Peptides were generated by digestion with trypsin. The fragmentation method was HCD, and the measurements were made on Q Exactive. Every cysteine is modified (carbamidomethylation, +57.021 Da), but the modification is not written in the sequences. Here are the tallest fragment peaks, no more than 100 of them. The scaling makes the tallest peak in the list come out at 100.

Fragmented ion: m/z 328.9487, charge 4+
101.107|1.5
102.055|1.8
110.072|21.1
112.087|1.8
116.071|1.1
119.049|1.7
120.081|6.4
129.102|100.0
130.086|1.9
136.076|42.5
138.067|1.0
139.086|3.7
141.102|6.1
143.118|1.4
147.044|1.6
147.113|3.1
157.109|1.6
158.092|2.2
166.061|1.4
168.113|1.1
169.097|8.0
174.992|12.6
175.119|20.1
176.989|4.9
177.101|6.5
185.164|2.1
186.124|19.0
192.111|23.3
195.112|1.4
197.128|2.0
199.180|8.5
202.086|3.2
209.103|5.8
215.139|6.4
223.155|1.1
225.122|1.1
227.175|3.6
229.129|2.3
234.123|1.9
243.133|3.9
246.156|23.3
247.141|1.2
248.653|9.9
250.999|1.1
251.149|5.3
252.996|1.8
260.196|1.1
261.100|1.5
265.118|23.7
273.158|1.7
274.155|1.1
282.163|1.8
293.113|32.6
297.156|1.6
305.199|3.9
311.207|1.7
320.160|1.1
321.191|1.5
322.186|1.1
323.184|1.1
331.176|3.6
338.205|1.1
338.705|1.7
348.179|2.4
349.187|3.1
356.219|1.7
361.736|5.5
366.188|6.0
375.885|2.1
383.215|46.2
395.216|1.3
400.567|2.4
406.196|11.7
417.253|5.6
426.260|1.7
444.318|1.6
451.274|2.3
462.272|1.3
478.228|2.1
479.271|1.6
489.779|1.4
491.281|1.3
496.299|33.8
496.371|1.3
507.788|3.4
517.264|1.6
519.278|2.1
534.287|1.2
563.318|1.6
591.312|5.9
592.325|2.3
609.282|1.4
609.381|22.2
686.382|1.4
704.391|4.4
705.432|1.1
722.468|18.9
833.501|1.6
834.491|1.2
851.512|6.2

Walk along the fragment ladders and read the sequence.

The neutral mass is 1311.766 Da for the 4+ precursor at m/z 328.9487.

y ladder, starting at 19.018 for water plus a proton, read from the C-terminus:
y1 175.119: +156.101 = R
y2 246.156: +71.037 = A
y3 383.215: +137.059 = H
y4 496.299: +113.084 = L/I
y5 609.381: +113.082 = L/I
y6 722.468: +113.087 = L/I
y7 851.512: +129.044 = E
Last y ion to MH+: 461.26 = a stretch that the mass alone does not identify

b series, reading in from the N-terminus, initial value a proton (1.007):
b(n) 462.272: +461.265 = a stretch that the mass alone does not identify
b(n) 591.312: +129.040 = E
b(n) 704.391: +113.079 = L/I

Partial sequence: [461.265]ELLLHAR. Read L as L or I.

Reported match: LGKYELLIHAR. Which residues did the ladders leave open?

LGKY weighs 461.264, for the gap of 461.265.
Peptide mass: 1311.766 Da (calculated).

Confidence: confident
Assignments: 175.119 is y1; 246.156 is y2; 383.215 is y3; 192.111 is y3^2+; 496.299 is y4; 248.653 is y4^2+; 609.381 is y5; 305.199 is y5^2+; 722.468 is y6; 361.736 is y6^2+; 851.512 is y7; 426.260 is y7^2+; 507.788 is y8^2+; 400.567 is y10^3+; 462.272 is b4; 591.312 is b5; 704.391 is b6; 157.109 is y1-18; 158.092 is y1-17; 229.129 is y2-17; 366.188 is y3-17; 479.271 is y4-17; 705.432 is y6-17; 833.501 is y7-18; 834.491 is y7-17; 417.253 is y7-18^2+; 563.318 is y9-17^2+; 141.102 is b3-18^2+; 686.382 is b6-18; 143.118 is a2; 186.124 is internal GK; 199.180 is internal LL-28; 209.103 is internal HA; 215.139 is internal EL-28; 223.155 is internal IH-28; 225.122 is internal EL-18; 227.175 is internal LL; 243.133 is internal EL; 251.149 is internal IH; 265.118 is internal YE-28; 293.113 is internal YE; 322.186 is internal IHA; 338.205 is internal ELL-18; 349.187 is internal GKY; 356.219 is internal ELL; 406.196 is internal YEL; 478.228 is internal GKYE; 519.278 is internal YELL; 101.107 is imm. K; 102.055 is imm. E; 110.072 is imm. H; 112.087 is imm. R-17; 136.076 is imm. Y